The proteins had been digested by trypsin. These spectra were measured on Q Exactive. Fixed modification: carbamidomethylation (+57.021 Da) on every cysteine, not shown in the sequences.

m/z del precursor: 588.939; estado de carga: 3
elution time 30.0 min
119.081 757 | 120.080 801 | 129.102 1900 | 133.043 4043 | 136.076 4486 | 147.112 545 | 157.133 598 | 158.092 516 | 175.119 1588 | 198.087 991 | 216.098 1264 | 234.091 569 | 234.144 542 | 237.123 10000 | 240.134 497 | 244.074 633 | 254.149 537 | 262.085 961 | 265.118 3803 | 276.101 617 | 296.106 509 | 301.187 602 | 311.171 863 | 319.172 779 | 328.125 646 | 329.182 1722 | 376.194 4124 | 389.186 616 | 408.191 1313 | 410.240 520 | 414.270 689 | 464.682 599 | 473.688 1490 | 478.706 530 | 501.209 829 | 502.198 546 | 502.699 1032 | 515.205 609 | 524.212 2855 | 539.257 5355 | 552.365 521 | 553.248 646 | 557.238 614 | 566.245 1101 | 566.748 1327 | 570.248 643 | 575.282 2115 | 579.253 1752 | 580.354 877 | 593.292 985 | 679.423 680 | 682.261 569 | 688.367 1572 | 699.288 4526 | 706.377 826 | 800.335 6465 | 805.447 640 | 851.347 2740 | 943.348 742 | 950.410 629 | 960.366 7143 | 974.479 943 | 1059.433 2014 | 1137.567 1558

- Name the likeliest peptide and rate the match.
  TYLGSALVCTCYGGSR (near certain)

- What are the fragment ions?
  [(133.043, "imm(C(cam))"), (136.076, "imm(Y)"), (158.092, "y1-NH3"), (175.119, "y1"), (198.087, "int. GSA-H2O"), (216.098, "int. GSA"), (234.091, "int. CT-CO"), (237.123, "a2"), (244.074, "int. CT-H2O"), (262.085, "int. CT"), (265.118, "b2"), (319.172, "y3"), (329.182, "int. LGSA"), (376.194, "y4"), (539.257, "y5"), (575.282, "b6-H2O"), (593.292, "b6"), (682.261, "y6-NH3"), (688.367, "b7-H2O"), (699.288, "y6"), (706.377, "b7"), (800.335, "y7"), (805.447, "b8"), (960.366, "y8"), (1059.433, "y9")]

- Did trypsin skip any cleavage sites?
  No missed cleavages.

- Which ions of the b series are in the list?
  b2, b6, b7 and b8.

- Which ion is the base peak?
  The signal at m/z 237.123 is annotated a2: the first 2 residues (TY), charge 1+, minus CO.

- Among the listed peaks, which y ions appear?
  y1, y3, y4, y5, y6, y7, y8 and y9.